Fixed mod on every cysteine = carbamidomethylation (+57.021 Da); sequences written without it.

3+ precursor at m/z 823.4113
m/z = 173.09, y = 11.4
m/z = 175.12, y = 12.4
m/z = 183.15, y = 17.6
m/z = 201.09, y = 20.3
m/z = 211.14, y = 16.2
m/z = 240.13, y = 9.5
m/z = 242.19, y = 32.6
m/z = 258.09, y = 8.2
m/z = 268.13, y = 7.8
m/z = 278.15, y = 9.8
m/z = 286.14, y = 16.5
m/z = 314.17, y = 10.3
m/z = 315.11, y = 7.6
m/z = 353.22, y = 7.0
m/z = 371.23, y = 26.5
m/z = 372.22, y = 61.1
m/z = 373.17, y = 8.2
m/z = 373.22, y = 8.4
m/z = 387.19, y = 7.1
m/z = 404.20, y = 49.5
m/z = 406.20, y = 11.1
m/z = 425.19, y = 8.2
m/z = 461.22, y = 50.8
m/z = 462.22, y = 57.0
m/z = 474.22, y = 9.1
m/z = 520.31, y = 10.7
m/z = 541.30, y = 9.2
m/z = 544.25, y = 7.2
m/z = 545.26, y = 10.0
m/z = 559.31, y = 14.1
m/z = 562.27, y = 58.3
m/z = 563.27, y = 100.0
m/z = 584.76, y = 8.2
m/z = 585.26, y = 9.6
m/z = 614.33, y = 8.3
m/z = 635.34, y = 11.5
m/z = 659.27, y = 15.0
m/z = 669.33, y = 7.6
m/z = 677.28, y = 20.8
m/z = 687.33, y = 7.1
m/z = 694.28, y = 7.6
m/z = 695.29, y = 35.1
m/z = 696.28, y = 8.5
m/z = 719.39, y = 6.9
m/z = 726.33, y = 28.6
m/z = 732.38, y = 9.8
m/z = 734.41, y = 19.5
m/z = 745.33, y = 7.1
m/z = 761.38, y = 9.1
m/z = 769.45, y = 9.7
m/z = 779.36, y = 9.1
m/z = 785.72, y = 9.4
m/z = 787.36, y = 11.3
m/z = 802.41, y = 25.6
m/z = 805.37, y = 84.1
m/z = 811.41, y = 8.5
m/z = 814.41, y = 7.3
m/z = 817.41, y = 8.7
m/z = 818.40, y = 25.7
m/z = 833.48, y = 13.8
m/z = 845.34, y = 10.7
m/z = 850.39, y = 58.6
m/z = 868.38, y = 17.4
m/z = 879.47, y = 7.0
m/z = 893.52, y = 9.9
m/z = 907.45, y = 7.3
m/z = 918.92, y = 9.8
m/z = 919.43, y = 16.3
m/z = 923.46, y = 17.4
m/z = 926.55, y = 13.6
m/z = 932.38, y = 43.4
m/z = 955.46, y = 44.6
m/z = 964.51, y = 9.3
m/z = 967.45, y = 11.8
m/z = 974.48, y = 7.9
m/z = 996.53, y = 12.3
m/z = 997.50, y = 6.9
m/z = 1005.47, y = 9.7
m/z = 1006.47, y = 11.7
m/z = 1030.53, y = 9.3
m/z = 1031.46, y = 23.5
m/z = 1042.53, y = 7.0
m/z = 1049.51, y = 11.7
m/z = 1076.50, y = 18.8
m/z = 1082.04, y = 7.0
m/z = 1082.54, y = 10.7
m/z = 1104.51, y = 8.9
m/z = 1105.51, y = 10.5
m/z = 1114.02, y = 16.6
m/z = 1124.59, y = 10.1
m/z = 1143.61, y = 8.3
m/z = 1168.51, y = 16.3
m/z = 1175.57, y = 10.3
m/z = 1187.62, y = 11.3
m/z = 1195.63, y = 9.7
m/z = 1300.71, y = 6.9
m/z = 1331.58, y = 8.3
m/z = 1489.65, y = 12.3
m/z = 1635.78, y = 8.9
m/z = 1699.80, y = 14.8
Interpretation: LKESTPLPISAYHVSGEYAM(ox)MK
Posterior probability: 0.90
Other possibilities: LKESTPLPISAYHVSGEYAMM(ox)K, 0.05
PTMs: oxidation on M20 | Formula: C110H174N26O34S2 | Precursor error: -0.3 ppm | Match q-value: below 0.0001 | From protein: Delta-aminolevulinic acid dehydratase (ALAD, D8LEC7)
Annotation, assuming the first: 242.19 is b2, 268.13 is internal STP-H2O, 278.15 is y2, 286.14 is internal STP, 353.22 is b3-H2O, 371.23 is b3, 373.17 is internal VSGE, 425.19 is y3, 541.30 is b5-H2O, 559.31 is b5, 584.76 is y10^2, 585.26 is y10^2 13C, 669.33 is internal PISAYH, 719.39 is b13^2, 745.33 is y13^2, 769.45 is b7, 785.72 is y21^3, 817.41 is parent-H2O^3, 818.40 is y15-CH4SO^2, 845.34 is y7, 850.39 is y15^2, 868.38 is y8-CH4SO, 923.46 is y17-CH4SO^2, 932.38 is y8, 955.46 is y17^2, 967.45 is y9-CH4SO, 1031.46 is y9, 1049.51 is y19^2, 1104.51 is y10-CH4SO, 1105.51 is y20-NH3^2, 1114.02 is y20^2, 1168.51 is y10, 1300.71 is b12, 1331.58 is y11, 1489.65 is y13, 1635.78 is y15-CH4SO, 1699.80 is y15

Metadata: organism=Ectocarpus siliculosus. Experimental condition: strain: Ec32; material: histones from isolated nuclei; extract: acid-extracted histones, SDS-PAGE gel band, protease digest. The proteins underwent trypsin digestion. The measurements used Q Exactive HF-X as the mass spectrometer and HCD for fragmentation.